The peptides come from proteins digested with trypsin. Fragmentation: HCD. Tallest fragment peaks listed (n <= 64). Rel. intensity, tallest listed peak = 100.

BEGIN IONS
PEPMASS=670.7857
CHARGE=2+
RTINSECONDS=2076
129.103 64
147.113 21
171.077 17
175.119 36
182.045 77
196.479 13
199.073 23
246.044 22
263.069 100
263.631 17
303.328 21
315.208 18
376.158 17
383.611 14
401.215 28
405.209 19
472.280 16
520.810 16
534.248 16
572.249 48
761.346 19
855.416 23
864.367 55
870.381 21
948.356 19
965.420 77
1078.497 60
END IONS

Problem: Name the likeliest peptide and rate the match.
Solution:
#1 DM[+15.9949]LTNSEEGSNK | very high

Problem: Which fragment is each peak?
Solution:
y1: 147.113
y4: 405.209
y5: 534.248
y8: 864.367
y9: 965.420
y10: 1078.497
b2: 263.069
b3: 376.158
y1-H2O: 129.103
b2-CH4SO: 199.073

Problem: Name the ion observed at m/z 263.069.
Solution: The peak at m/z 263.069 belongs to b2, i.e. the first 2 residues (DM), charge 1+.

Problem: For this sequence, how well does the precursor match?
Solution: Theoretical m/z 670.7854; mass error +0.5 ppm.

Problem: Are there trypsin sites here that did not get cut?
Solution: It has none.

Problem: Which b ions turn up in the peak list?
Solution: b2 and b3.